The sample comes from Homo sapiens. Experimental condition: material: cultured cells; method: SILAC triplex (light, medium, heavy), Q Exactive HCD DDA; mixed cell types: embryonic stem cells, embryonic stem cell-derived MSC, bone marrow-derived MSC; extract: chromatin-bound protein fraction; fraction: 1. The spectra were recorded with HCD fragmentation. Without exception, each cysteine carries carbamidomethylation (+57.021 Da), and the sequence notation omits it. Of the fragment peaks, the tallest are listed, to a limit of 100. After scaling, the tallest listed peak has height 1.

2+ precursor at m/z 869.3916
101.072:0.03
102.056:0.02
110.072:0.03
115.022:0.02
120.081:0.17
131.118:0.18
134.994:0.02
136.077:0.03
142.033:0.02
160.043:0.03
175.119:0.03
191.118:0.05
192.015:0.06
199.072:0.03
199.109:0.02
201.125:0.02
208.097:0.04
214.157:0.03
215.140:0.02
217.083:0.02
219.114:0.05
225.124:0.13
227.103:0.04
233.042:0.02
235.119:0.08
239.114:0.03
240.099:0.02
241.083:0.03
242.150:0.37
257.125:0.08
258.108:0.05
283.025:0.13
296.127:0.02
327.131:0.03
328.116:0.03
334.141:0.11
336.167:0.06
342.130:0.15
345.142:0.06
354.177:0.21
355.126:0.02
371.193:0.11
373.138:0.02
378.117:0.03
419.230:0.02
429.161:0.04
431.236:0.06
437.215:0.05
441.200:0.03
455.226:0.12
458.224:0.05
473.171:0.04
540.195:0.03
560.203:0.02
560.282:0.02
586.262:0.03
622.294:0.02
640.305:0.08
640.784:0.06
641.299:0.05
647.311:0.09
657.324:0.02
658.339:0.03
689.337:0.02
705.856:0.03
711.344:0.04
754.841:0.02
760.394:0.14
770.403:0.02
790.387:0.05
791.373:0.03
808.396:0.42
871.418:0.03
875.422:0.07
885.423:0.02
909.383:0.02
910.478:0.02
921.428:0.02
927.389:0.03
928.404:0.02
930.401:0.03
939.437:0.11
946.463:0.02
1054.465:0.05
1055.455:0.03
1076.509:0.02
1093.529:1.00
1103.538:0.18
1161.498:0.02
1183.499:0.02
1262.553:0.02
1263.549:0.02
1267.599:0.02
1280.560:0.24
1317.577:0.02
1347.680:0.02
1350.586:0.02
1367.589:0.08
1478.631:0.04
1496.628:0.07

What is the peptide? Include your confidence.
LQESPEDMPAGQTPHT
P(correct): 0.99

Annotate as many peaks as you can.
101.07: Imm-Q
102.06: y(1)-H2O
110.07: Imm-H
199.07: internal ES-H2O
199.11: internal TP
214.16: a(2)
217.08: internal ES
225.12: b(2)-NH3
227.10: internal PE
235.12: internal PH
239.11: y(2)-H2O
240.10: internal QE-H2O
242.15: b(2)
257.13: y(2)
258.11: internal QE
327.13: internal QES-H2O
336.17: y(3)-H2O
342.13: internal PED
345.14: internal QES
354.18: y(3)
371.19: b(3)
429.16: internal SPED
437.22: y(4)-H2O
441.20: b(4)-NH3
455.23: y(4)
458.22: b(4)
473.17: internal PEDM
622.29: y(6)-H2O
640.31: y(6)
640.78: y(12)++
711.34: y(7)
790.39: y(8)-H2O
791.37: y(8)-NH3
808.40: y(8)
921.43: y(9)-H2O
939.44: y(9)
1054.47: y(10)
1183.50: y(11)
1262.55: y(12)-H2O
1263.55: y(12)-H2O M+1
1280.56: y(12)
1367.59: y(13)
1478.63: y(14)-H2O
1496.63: y(14)

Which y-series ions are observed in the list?
y2, y3, y4, y6, y7, y8, y9, y10, y11, y12, y13 and y14.

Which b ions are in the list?
b2, b3 and b4.